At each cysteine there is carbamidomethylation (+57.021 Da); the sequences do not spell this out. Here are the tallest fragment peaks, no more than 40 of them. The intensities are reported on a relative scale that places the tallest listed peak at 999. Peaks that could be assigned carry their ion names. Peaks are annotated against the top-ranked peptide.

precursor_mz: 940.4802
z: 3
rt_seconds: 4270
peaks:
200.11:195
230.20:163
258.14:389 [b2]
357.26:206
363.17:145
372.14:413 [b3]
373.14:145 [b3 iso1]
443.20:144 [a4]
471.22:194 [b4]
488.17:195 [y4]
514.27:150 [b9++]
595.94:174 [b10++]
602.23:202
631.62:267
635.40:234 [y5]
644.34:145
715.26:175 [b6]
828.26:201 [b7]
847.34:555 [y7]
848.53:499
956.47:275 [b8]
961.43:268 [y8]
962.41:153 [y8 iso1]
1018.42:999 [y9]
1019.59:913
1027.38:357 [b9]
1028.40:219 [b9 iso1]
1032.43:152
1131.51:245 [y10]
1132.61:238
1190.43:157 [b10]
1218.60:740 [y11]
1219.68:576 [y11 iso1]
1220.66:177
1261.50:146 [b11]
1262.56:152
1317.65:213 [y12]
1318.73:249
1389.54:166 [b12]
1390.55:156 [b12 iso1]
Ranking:
  AWNVDELQAYAQLVSLGNPDFIEVK | 0.99
Modified residues: none; Elemental formula: C129H195N31O40; Matched intensity: 67%; Bonds covered: 18 of 24; Residues whose order the peaks leave open: A1-W2, D5-E6, P19-D20, I22-K25

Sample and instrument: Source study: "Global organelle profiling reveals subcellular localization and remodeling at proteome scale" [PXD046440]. Organisms in this study: Homo sapiens and Human coronavirus OC43. Recorded for this sample: strain: HEK293; material: cells. Cleavage enzyme: trypsin. Spectra were recorded on Orbitrap Fusion Lumos using HCD fragmentation. The fragment scans are low resolution (about ±0.5 m/z).